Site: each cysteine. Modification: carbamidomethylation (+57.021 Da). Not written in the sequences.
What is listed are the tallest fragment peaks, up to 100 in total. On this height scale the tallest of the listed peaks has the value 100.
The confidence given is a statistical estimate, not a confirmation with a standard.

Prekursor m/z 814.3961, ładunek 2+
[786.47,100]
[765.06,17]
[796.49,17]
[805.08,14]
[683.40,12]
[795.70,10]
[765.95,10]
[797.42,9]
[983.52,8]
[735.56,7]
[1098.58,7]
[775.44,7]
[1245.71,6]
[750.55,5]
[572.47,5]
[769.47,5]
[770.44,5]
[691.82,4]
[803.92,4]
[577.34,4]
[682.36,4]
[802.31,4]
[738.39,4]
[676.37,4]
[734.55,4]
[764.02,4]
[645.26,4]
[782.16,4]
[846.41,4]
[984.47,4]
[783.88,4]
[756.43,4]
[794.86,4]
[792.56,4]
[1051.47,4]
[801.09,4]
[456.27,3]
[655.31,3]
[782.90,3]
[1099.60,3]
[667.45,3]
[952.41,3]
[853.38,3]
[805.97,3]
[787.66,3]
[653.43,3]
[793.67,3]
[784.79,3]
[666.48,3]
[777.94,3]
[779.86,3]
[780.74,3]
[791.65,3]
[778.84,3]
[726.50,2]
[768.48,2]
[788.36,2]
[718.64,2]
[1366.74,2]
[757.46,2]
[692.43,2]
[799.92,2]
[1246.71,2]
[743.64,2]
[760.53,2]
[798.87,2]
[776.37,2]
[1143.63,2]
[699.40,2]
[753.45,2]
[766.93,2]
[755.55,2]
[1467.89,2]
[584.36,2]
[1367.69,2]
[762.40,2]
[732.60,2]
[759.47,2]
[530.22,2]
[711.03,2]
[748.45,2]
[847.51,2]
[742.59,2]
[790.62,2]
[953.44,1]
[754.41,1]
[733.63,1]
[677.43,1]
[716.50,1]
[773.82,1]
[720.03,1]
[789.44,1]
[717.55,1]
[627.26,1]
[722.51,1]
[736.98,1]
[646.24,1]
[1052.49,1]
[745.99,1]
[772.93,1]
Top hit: SASHFDHAVVSVESR (confidence 0.99)
Modified residues: none; Elemental formula: C69H106N22O24; Theoretical neutral mass: 1626.7750 Da; Matched intensity: 21%; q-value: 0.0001; Protein's organism: Chlamydomonas reinhardtii; Observed mass: 1626.778 Da; Residues whose order the peaks leave open: S1-S3, S11-E13, S14-R15
Peaks accounted for: 577.34: y(5); 676.37: y(6); 775.44: y(7); 846.41: y(8); 983.52: y(9); 1098.58: y(10); 1245.71: y(11); 691.82: y(12)++; 645.26: b(6); 853.38: b(8); 952.41: b(9); 1051.47: b(10); 1366.74: b(13); 805.08: parent-H2O++; 646.24: b(6) M+1; 677.43: y(6) M+1; 776.37: y(7) M+1; 847.51: y(8) M+1; 953.44: b(9) M+1; 984.47: y(9) M+1; 1052.49: b(10) M+1; 1099.60: y(10) M+1; 1246.71: y(11) M+1; 1367.69: b(13) M+1

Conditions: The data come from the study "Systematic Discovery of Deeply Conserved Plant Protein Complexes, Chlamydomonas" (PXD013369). Derived from Chlamydomonas reinhardtii. Digestion protease: trypsin. The technique used to fragment the peptides was CID. Low-resolution MS/MS; allow 0.5 m/z on fragment masses.